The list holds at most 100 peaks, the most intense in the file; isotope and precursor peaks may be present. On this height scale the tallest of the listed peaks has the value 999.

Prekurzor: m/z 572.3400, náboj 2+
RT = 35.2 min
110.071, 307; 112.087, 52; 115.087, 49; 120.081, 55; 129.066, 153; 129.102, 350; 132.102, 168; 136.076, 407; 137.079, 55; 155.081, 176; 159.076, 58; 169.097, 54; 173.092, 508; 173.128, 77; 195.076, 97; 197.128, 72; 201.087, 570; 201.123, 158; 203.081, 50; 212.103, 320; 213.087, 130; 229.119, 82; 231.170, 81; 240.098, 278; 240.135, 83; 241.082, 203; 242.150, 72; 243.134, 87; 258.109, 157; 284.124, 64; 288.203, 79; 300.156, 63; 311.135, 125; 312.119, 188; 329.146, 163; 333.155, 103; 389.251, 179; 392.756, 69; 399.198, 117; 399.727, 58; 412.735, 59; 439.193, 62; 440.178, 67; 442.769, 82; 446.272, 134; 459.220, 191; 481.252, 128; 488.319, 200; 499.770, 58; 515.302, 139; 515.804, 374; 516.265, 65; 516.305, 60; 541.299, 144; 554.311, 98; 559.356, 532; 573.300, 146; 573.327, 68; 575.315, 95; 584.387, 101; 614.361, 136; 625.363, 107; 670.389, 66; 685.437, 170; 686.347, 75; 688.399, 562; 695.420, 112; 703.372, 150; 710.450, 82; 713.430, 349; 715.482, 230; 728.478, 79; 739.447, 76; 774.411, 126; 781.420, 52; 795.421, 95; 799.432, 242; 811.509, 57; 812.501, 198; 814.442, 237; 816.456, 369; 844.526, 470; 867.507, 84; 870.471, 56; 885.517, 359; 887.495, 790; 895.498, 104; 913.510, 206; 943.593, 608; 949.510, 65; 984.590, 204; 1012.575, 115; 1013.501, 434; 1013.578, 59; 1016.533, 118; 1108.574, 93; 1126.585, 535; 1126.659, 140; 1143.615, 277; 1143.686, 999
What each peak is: immonium R-NH3 112.087 | y1 132.102 | a2 173.092 | b2 201.087 | y2 231.170 | b3 300.156 | b6 686.347 | y6 715.482 | b7 814.442 | y7 844.526 | a8 885.517 | b8-H2O 895.498 | b8 913.510 | y8 943.593 | a9 984.590 | b9 1012.575 | b9 isotope 1013.578
Assignment: AEVETRKVVL, 0.99
PTMs: none
Bond coverage: 7 of 9
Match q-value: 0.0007
Source protein: Nuclear receptor-binding protein (NRBP1, Q9UHY1)
Residues: 437-446
Species: Homo sapiens
Stretches of unproven order: A1-E2, T5-R6
Probable second peptide in the scan: QEAQEAVTRL [z=2] - b2 258.109 | y2 288.203 | b3 329.146 | y3 389.251 | y4 488.319 | y5 559.356 | y6 688.399 | y7 816.456 | y8 887.495 | b9 1013.501 | y9 1016.533

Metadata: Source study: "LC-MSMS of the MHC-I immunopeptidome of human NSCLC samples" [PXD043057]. The sample was sourced from Homo sapiens. Recorded for this sample: material: lung tumor tissue; clinical group: non-small cell lung carcinoma; extract: MHC class I immunoprecipitation (W6/32), eluted peptides. Sample preparation did not include digestion with a protease. Tandem mass spectra were obtained on orbitrap.